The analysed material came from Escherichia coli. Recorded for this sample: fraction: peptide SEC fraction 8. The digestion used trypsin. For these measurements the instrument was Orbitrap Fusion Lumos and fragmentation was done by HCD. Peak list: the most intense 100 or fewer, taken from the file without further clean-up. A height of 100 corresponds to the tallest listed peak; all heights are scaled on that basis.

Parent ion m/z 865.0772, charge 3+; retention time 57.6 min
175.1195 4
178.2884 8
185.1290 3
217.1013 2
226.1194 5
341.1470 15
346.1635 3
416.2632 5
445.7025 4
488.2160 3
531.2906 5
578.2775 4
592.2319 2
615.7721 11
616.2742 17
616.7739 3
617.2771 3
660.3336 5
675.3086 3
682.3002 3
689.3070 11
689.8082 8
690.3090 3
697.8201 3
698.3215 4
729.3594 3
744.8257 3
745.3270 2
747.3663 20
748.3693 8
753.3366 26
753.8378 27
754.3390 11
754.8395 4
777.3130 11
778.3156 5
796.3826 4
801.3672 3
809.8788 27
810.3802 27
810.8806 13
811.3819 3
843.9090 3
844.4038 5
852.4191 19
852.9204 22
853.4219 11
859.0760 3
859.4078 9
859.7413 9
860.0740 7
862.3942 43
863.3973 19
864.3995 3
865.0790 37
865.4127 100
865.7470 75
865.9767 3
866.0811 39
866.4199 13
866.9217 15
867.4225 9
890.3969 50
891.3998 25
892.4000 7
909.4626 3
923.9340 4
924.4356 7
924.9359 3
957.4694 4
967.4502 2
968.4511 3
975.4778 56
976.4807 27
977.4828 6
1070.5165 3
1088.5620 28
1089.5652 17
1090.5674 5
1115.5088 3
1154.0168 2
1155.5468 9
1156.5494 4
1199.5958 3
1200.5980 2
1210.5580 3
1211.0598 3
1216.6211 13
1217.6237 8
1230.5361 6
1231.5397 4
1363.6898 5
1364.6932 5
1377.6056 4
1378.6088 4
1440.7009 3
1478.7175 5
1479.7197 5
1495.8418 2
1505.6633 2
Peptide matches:
1. AHHMDANLPQDFQILDSEDQLR [confident]
Theoretical neutral mass: 2592.2027 Da; Precursor mass error: +2.7 ppm; Explained intensity: 90%; Backbone bonds with an ion: 15 of 21; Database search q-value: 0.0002; Precursor neutral mass: 2592.210 Da
Fragment ions: 865.4127 is p^3 isotope, 865.7470 is p^3 2nd isotope, 975.4778 is y8, 890.3969 is b8, 862.3942 is y7, 866.0811 is p^3 3rd isotope, 865.0790 is p^3, 1088.5620 is y9, 753.8378 is b13^2 isotope, 976.4807 is y8 isotope, 809.8788 is b14^2, 810.3802 is b14^2 isotope, 753.3366 is b13^2, 891.3998 is b8 isotope, 852.9204 is y14^2 isotope, 747.3663 is y6, 863.3973 is y7 isotope, 852.4191 is y14^2, 1089.5652 is y9 isotope, 616.2742 is PQDFQ internal, 341.1470 is PQD internal, 810.8806 is b14^2 2nd isotope, 1216.6211 is y10, 615.7721 is b11^2, 689.3070 is b12^2, 853.4219 is y14^2 2nd isotope, 777.3130 is b7, 754.3390 is b13^2 2nd isotope, 859.4078 is p-NH3^3, 859.7413 is p-NH3^3 isotope, 1217.6237 is y10 isotope, 689.8082 is b12^2 isotope, 748.3693 is y6 isotope, 924.4356 is b16^2 isotope, 860.0740 is p-NH3^3 2nd isotope, 892.4000 is b8 2nd isotope, 977.4828 is y8 2nd isotope, 1230.5361 is b11, 844.4038 is y14-NH3^2 isotope, 660.3336 is y5, 531.2906 is y4, 778.3156 is b7 isotope, 416.2632 is y3, 1478.7175 is y12, 226.1194 is PQ internal, 1364.6932 is y11 isotope, 1479.7197 is y12 isotope, 1090.5674 is y9 2nd isotope, 1363.6898 is y11, 923.9340 is b16^2, 445.7025 is b8^2, 175.1195 is y1, 1377.6056 is b12, 1378.6088 is b12 isotope, 1231.5397 is b11 isotope, 754.8395 is b13^2 3rd isotope, 957.4694 is y8-H2O, 843.9090 is y14-NH3^2, 864.3995 is y7 2nd isotope, 729.3594 is y6-H2O, 690.3090 is b12^2 2nd isotope, 811.3819 is b14^2 3rd isotope, 924.9359 is b16^2 2nd isotope, 1115.5088 is b10, 859.0760 is p-H2O^3, 1199.5958 is y10-NH3, 346.1635 is b3, 617.2771 is PQDFQ internal isotope, 801.3672 is b14-NH3^2, 744.8257 is b13-NH3^2, 488.2160 is PQDF internal, 967.4502 is b17^2, 1505.6633 is b13, 745.3270 is b13-NH3^2 isotope, 1200.5980 is y10-NH3 isotope, 592.2319 is b5